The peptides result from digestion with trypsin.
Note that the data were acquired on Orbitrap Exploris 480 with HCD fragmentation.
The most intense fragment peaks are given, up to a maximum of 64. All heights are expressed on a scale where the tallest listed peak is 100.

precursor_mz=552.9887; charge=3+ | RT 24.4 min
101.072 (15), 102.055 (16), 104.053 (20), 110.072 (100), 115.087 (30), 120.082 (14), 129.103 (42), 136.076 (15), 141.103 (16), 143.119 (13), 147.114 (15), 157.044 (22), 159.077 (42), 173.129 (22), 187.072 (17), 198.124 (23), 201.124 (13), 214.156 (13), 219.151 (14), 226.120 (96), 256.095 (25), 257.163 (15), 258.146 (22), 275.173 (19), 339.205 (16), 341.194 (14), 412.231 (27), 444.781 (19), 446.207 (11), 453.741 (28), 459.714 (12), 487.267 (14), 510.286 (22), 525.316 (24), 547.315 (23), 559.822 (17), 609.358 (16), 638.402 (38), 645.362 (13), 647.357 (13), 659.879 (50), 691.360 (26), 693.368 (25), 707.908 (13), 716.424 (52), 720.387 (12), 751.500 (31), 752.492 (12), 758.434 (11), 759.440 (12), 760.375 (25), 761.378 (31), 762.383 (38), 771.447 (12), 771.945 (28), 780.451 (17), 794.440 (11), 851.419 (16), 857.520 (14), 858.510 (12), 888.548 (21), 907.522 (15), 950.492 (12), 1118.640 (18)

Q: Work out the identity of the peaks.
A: {"y1 +K": 147.114, "y2 +Q": 275.173, "y3 +H": 412.231, "y4 +L": 525.316, "y5 +L": 638.402, "y7 +HL": 888.548, "y7 2+": 444.781, "y9 +TE": 1118.640, "y9 2+": 559.822, "y10 2+ +V": 609.358, "y11 2+ +T": 659.879, "y12 2+ +I": 716.424, "y13 2+ +Q": 780.451, "b2 +PQ": 226.120, "b3 +I": 339.205, "b8 2+": 453.741, "b9 2+ +L": 510.286, "y1-H2O": 129.103, "y2-H2O": 257.163, "y2-NH3": 258.146, "y12-NH3 2+": 707.908, "y13-H2O 2+": 771.447, "y13-NH3 2+": 771.945, "a2": 198.124, "precursor-NH3 3+": 547.315, "internal TV-CO": 173.129, "internal TV": 201.124, "Imm-Q": 101.072, "Imm-E": 102.055, "Imm-H": 110.072}

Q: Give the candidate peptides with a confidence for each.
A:
1. PQITVTEHLLLHQK, secure, 99%